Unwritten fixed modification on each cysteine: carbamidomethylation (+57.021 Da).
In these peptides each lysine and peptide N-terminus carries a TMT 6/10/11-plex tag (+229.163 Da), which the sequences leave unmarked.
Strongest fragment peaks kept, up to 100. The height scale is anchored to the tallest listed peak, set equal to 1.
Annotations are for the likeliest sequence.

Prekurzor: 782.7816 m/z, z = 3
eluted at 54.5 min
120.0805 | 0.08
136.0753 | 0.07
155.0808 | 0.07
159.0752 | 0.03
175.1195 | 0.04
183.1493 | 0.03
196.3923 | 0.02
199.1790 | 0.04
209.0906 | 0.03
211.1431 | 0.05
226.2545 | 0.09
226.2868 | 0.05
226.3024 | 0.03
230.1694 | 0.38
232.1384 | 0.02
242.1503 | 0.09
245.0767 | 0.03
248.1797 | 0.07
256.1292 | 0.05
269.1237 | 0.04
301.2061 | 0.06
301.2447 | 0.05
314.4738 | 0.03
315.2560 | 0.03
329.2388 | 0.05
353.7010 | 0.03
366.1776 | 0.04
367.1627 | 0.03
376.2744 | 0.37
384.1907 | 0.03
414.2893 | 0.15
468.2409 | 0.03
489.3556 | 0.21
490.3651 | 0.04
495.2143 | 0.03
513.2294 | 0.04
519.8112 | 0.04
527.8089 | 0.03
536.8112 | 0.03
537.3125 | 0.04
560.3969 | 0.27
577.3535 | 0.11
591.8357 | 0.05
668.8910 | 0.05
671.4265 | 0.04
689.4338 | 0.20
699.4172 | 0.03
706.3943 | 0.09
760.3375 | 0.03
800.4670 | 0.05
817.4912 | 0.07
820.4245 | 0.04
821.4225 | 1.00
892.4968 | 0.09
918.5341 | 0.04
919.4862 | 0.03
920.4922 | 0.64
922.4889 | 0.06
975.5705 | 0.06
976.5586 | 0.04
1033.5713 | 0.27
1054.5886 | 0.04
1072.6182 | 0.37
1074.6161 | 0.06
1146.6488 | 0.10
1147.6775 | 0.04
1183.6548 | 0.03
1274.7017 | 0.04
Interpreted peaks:
376.27 y1 +K
489.36 y2 +L
560.40 y3 +A
689.43 y4 +E
817.49 y5 +Q
918.53 y6 +T
975.57 y7 +G
1072.62 y8 +P
536.81 y8 2+
301.21 b1 +A
414.29 b2 +L
577.35 b3 +Y
706.39 b4 +E
821.42 b5 +D
920.49 b6 +V
1033.57 b7 +I
1146.65 b8 +L
1274.70 b9 +Q
671.43 y4-H2O
800.47 y5-NH3
1054.59 y8-H2O
527.81 y8-H2O 2+
1183.65 y9-NH3
591.84 y9-H2O 2+
892.50 a6
155.08 int. PG
159.08 int. GT
242.15 int. LQ
245.08 int. ED
256.13 int. PGT
513.23 int. PGTQE
136.08 Y immonium
230.17 cleaved tag
Hits: {"ALYEDVILQPGTQEALK": 0.99}
Modified residues: only the fixed ones | Monoisotopic mass: 2345.3248 Da | Precursor mass error: -0.8 ppm | Share of listed intensity explained: 78% | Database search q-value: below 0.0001 | Source protein: E1A-binding protein p400 (EP400, Q96L91) | Measured neutral mass: 2345.323 Da

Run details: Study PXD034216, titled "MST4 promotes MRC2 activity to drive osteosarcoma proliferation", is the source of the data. The sample material stems from Homo sapiens. Sample conditions: strain: SaOS-2; material: osteosarcoma cells; tmt mix: MST4 overexpression and empty vector control, three replicates each. The peptides come from proteins digested with trypsin. MS instrument: Orbitrap Fusion | fragmentation: HCD.